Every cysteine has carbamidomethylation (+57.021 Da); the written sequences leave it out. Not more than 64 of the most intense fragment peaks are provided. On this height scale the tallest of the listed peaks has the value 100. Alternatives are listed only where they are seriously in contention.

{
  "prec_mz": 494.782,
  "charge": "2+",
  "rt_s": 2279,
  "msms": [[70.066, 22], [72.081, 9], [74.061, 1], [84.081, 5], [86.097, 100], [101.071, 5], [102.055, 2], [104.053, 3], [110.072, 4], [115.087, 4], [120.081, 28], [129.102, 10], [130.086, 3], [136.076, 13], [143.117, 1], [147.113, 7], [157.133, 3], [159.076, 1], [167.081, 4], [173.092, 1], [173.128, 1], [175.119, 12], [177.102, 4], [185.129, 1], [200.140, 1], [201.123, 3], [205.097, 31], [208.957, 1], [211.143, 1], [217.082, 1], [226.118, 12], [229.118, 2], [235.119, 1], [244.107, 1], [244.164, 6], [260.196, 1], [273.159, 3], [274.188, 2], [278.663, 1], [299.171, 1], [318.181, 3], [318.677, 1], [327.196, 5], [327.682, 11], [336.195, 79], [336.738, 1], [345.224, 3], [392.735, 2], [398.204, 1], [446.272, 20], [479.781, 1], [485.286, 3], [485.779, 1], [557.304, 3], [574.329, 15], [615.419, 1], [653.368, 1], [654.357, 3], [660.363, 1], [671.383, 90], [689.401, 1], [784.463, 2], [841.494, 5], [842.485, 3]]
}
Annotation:
mz,ion
175.119,y1
274.188,y2
345.224,y3
446.272,y4
574.329,y5
671.383,y6
336.195,y6²⁺
784.463,y7
392.735,y7²⁺
841.494,y8
205.097,b2
318.181,b3
557.304,y5-NH3
278.663,y5-H2O²⁺
653.368,y6-H2O
654.357,y6-NH3
327.682,y6-NH3²⁺
177.102,a2
485.779,parent-H2O²⁺
173.092,internal TA
211.143,internal IP
226.118,internal PQ
398.204,internal PQTA
70.066,imm. P
72.081,imm. V
74.061,imm. T
86.097,imm. L/I
101.071,imm. Q
120.081,imm. F
First choice: FGIPQTAVR 0.99
Share of listed intensity explained: 82% | Cleavages seen: 8 of 8 | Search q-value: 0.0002 | Observed mass: 987.549 Da

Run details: The proteins had been digested by trypsin. The data come from Q Exactive HF.